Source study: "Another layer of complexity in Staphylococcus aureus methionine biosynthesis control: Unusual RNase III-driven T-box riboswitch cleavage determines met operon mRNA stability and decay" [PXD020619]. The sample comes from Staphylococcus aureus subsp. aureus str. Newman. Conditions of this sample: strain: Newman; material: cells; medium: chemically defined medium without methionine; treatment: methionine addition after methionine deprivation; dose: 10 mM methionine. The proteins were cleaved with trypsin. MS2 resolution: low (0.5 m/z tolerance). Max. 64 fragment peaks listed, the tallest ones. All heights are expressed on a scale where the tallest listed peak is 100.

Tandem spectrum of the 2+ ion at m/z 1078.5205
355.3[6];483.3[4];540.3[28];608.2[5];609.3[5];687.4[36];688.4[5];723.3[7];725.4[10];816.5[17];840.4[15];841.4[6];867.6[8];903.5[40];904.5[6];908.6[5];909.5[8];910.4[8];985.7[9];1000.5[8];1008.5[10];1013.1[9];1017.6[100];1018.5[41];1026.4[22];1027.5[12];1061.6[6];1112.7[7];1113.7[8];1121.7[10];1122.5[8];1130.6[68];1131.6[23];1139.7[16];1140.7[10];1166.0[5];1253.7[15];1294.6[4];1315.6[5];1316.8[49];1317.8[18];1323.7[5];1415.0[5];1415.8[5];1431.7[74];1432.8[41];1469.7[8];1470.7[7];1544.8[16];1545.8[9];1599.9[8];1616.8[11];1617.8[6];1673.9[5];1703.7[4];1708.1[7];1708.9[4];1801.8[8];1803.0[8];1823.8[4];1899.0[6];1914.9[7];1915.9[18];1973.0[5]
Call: VSFDYIDWINSEFGQIGR(+10.01), near certain
Matched intensity: 85% | Bond coverage: 13 of 17 | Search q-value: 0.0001 | Neutral mass: 2155.026 Da | Order not shown by the fragments: V1-S2, F3-Y5, G17-R18
Peak annotations:
355.3,y3
483.3,y4
540.3,y5
687.4,y6
688.4,y6 iso1
725.4,b6
816.5,y7
840.4,b7
841.4,b7 iso1
903.5,y8
904.5,y8 iso1
985.7,y16^2
1000.5,y9-NH3
1008.5,b8-H2O
1017.6,y9
1018.5,y9 iso1
1026.4,b8
1027.5,b8 iso1
1112.7,y10-H2O
1121.7,b9-H2O
1122.5,b9-H2O iso1
1130.6,y10
1131.6,y10 iso1
1139.7,b9
1140.7,b9 iso1
1253.7,b10
1316.8,y11
1317.8,y11 iso1
1323.7,b11-NH3
1431.7,y12
1432.8,y12 iso1
1469.7,b12
1470.7,b12 iso1
1544.8,y13
1545.8,y13 iso1
1599.9,b13-NH3
1616.8,b13
1617.8,b13 iso1
1673.9,b14
1801.8,b15
1803.0,b15 iso1
1914.9,b16